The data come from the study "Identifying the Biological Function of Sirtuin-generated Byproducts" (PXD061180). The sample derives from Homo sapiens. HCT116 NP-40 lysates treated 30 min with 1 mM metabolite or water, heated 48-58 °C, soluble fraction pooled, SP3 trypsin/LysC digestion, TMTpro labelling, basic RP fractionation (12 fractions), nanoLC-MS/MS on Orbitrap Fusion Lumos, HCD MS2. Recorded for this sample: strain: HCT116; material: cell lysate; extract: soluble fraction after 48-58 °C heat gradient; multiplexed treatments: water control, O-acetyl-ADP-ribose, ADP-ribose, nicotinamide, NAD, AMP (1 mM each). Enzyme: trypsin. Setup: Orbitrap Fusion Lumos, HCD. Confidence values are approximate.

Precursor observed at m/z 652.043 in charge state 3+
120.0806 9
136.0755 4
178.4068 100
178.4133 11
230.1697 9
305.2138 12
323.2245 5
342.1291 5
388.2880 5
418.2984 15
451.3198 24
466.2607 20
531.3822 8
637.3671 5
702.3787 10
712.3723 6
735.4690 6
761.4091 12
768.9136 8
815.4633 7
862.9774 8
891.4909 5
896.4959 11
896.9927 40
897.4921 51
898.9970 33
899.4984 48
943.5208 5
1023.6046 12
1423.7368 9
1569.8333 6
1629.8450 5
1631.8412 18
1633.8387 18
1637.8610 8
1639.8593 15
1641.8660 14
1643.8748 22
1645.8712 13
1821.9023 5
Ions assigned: none
Proposed peptide: unassigned
Neutral mass: 1953.107 Da